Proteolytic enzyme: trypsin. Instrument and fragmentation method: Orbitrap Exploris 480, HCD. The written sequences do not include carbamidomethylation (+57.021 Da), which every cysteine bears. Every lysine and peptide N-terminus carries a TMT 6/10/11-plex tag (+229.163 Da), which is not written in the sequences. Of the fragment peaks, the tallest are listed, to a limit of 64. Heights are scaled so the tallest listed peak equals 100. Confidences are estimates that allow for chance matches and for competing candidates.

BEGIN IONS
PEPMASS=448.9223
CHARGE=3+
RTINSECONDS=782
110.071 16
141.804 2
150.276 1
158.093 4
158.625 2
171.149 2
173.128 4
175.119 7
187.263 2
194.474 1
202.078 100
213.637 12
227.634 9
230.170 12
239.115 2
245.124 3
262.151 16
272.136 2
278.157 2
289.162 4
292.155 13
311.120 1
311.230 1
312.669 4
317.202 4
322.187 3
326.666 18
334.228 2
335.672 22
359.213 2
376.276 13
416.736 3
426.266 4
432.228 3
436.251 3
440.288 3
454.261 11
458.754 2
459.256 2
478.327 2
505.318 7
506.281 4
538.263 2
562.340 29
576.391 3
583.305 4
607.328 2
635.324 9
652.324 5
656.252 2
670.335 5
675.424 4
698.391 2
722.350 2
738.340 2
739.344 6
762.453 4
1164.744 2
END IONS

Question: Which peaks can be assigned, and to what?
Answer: y3 = 562.340, b4 2+ = 335.672, b4-H2O 2+ = 326.666, imm(H) = 110.071, b3 2+ = 292.155, y1 = 376.276, intact tag = 230.170, b2 = 454.261, b2 2+ = 227.634, y2 = 505.318, b4 = 670.335, b4-H2O = 652.324, b3 = 583.305, y4 = 675.424, a2 = 426.266, b1 = 317.202, y5 = 762.453, b2-H2O = 436.251

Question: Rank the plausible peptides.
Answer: SHESIGEK
Confidence: very high